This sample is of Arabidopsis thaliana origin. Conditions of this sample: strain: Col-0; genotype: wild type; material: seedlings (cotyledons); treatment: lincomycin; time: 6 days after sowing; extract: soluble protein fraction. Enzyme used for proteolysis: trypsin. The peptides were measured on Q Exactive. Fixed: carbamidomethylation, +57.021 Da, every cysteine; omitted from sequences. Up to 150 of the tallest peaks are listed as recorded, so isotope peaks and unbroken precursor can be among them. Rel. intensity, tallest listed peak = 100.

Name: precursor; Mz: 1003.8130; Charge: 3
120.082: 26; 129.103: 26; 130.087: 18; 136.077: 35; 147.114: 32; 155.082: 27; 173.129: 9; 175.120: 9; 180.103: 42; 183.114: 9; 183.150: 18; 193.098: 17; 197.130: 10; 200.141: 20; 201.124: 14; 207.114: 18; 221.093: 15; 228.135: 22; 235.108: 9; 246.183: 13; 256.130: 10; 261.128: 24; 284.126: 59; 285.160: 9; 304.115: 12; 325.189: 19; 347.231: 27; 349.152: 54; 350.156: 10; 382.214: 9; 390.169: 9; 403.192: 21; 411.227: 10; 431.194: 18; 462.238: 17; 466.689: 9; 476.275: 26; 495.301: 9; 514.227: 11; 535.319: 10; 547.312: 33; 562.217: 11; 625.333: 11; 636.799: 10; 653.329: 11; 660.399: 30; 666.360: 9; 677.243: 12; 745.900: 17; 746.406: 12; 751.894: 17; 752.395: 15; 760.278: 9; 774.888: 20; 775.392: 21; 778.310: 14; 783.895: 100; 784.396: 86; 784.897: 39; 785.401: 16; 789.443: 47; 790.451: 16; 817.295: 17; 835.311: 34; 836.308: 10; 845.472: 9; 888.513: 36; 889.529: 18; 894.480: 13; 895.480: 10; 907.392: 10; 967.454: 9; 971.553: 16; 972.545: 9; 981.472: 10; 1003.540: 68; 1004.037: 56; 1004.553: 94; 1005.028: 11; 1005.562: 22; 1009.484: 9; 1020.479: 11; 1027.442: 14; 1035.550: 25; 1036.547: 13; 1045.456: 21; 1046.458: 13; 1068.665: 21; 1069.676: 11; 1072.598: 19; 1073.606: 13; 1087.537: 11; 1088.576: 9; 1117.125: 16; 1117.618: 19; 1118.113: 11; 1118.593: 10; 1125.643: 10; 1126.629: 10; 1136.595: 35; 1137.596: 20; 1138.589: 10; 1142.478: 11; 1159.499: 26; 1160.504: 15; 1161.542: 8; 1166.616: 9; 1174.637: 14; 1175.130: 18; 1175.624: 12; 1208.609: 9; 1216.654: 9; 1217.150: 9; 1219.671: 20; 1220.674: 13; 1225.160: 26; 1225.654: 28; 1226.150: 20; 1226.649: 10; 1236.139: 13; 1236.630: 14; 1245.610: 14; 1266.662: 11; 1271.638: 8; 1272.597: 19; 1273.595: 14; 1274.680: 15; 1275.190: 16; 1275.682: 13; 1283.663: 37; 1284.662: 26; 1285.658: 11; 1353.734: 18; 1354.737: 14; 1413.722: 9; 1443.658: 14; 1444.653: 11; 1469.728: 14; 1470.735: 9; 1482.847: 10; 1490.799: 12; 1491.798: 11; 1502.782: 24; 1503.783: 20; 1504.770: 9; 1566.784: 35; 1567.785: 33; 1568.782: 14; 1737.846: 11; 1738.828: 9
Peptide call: LM[+15.9949]EGDDTGPINIGNPGEFTM[+15.9949]VELAETVK - 0.99
PTMs: oxidation on M2 and oxidation on M20
Molecular formula: C128H205N31O48S2
Calculated mass: 3008.3995 Da
Precursor mass error: +5.9 ppm
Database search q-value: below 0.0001
Protein match: UDP-glucuronic acid decarboxylase 5 (UXS5, Q9SN95)
Organism: Arabidopsis thaliana
Precursor neutral mass: 3008.417 Da
Assignments: 783.895 (y14++), 784.396 (y14++ 13C), 284.126 (int(PGE)), 789.443 (y7), 784.897 (y14++ 13C2), 1283.663 (y11), 888.513 (y8), 1136.595 (y10), 1566.784 (y14), 835.311 (b8), 547.312 (y5), 1567.785 (y14 13C), 147.114 (y1), 660.399 (y6), 155.082 (int(GP)), 347.231 (y3), 129.103 (y1-H2O), 476.275 (y4), 120.082 (imm. F), 1284.662 (y11 13C), 1159.499 (b11), 1035.550 (y9), 1502.782 (y14-CH4SO), 261.128 (b2), 228.135 (int(IN)), 775.392 (y14-H2O++ 13C), 1045.456 (b10), 1503.783 (y14-CH4SO 13C), 774.888 (y14-H2O++), 1137.596 (y10 13C), 1219.671 (y11-CH4SO), 200.141 (int(IN-CO)), 1072.598 (y10-CH4SO), 325.189 (int(PIN)), 1272.597 (b12), 130.087 (y1-NH3), 431.194 (int(PGEF)), 751.894 (y14-CH4SO++), 785.401 (y14++ 13C3), 790.451 (y7 13C), 971.553 (y9-CH4SO), 752.395 (y14-CH4SO++ 13C), 1160.504 (b11 13C), 1027.442 (b10-H2O), 1568.782 (y14 13C2), 1469.728 (y13), 1443.658 (b14), 1273.595 (b12 13C), 201.124 (int(TV)), 1073.606 (y10-CH4SO 13C), 1046.458 (b10 13C), 1220.674 (y11-CH4SO 13C), 246.183 (y2), 1036.547 (y9 13C), 677.243 (b6), 1737.846 (y16), 1444.653 (b14 13C), 1285.658 (y11 13C2), 1142.478 (b11-NH3), 562.217 (b5), 836.308 (b8 13C), 256.130 (int(TGP)), 1118.593 (y10-H2O), 197.130 (b2-CH4SO), 1470.735 (y13 13C), 760.278 (b7-H2O), 285.160 (int(NIG)), 382.214 (int(GPIN)), 173.129 (int(TV-CO)), 183.114 (int(TV-H2O)), 390.169 (b3)